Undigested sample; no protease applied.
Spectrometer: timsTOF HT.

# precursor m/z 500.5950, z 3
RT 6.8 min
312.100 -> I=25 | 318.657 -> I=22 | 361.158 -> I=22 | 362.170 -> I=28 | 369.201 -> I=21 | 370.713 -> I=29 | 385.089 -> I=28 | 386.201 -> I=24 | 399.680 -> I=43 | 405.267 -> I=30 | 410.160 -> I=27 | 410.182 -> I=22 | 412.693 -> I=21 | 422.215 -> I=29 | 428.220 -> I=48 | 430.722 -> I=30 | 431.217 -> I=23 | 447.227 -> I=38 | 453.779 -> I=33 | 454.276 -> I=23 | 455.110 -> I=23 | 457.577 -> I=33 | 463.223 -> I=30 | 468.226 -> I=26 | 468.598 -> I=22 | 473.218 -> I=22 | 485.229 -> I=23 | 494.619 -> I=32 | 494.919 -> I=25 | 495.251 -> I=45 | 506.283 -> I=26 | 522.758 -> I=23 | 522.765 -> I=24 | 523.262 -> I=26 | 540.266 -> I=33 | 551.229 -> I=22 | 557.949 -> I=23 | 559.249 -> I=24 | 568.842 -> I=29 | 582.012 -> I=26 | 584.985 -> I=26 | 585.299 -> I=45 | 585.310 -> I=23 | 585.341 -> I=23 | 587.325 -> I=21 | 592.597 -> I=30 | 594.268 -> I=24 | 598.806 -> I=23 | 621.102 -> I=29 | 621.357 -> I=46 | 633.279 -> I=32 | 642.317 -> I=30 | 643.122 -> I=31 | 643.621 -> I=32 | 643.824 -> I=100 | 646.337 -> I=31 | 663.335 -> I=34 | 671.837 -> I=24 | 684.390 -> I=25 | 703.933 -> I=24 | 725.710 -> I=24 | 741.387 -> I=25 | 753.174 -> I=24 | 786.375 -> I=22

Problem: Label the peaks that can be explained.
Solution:
m/z 522.765: y9++
m/z 643.824: y11++
m/z 585.299: b5+
m/z 741.387: b7+
m/z 428.220: b8++
m/z 663.335: b12++
m/z 494.919: parent-NH3+++
m/z 495.251: parent-NH3+++ M+1
m/z 523.262: y9++ M+1

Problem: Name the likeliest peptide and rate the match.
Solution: {"GRLEEVGNQARDR": "95%"}

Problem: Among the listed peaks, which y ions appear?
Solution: y9 and y11.

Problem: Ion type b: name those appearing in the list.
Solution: b5, b7, b8 and b12.

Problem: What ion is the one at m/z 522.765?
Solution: m/z 522.765 is identified as y9++, representing the last 9 residues (EVGNQARDR), charge 2+.